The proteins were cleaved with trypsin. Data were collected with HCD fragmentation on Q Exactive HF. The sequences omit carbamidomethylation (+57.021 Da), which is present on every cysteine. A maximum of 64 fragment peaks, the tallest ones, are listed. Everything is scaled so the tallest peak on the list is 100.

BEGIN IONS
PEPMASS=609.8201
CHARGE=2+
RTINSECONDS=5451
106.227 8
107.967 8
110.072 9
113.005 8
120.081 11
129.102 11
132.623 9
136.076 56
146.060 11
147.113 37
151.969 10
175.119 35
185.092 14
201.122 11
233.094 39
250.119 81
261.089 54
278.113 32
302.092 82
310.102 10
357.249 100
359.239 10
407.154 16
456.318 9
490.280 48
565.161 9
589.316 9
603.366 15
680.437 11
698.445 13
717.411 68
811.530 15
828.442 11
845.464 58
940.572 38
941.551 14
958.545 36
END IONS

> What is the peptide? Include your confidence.
1. EMIQNIMALR (99%)

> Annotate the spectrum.
175.119 -> y1; 233.094 -> a2; 261.089 -> b2; 359.239 -> y3; 490.280 -> y4; 603.366 -> y5; 717.411 -> y6; 828.442 -> y7-NH3; 845.464 -> y7; 958.545 -> y8
Probable second peptide in the scan: NYELELVPIK (2+, m/z 609.34): 147.113 -> y1; 278.113 -> b2; 357.249 -> y3; 407.154 -> b3; 456.318 -> y4; 698.445 -> y6; 811.530 -> y7; 940.572 -> y8